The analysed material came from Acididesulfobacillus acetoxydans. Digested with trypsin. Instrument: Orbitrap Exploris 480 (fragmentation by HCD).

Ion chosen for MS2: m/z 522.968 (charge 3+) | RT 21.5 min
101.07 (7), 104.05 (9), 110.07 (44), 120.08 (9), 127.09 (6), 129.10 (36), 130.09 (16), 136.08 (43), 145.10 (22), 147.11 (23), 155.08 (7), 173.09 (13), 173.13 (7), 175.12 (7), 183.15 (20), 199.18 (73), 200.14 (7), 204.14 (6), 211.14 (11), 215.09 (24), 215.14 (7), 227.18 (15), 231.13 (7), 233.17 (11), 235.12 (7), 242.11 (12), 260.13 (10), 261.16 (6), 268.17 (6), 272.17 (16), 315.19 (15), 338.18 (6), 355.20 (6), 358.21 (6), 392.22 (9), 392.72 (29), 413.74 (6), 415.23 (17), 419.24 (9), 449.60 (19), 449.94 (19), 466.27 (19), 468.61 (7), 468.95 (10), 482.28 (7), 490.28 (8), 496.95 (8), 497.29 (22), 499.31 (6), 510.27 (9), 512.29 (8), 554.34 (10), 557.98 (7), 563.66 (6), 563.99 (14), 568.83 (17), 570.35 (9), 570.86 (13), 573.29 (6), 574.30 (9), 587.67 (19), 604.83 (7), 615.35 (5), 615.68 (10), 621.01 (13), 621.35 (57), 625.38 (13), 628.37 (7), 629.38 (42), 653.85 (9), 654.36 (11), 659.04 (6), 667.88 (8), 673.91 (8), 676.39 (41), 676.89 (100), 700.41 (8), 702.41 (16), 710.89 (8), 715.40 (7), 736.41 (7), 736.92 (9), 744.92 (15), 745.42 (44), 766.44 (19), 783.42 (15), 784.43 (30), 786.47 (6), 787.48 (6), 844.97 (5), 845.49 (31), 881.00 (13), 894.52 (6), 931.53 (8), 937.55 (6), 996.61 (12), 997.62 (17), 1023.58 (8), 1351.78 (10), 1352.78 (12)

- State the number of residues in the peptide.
  Length: 13 residues.

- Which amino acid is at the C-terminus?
  The residue is arginine (R).

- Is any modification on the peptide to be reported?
  No reportable modification.

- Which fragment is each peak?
  175.12 [y1 +R] | 272.17 [y2 +P] | 419.24 [y3 +F] | 629.38 [y5 +PL] | 315.19 [y5(2+)] | 766.44 [y6 +H] | 894.52 [y7 +K] | 1023.58 [y8 +E] | 512.29 [y8(2+)] | 568.83 [y9(2+) +I] | 625.38 [y10(2+) +L] | 673.91 [y11(2+) +P] | 449.60 [y11(3+)] | 702.41 [y12(2+) +G] | 468.61 [y12(3+)] | 784.43 [b7-NH3] | 392.72 [b7-NH3(2+)] | 268.17 [internal GPL] | 110.07 [immonium H] | 120.08 [immonium F] | 136.08 [immonium Y] | 449.94 [y11(3+)+i] | 468.95 [y12(3+)+i]

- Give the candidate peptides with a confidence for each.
    YGPLIEKHPLFPR [99%]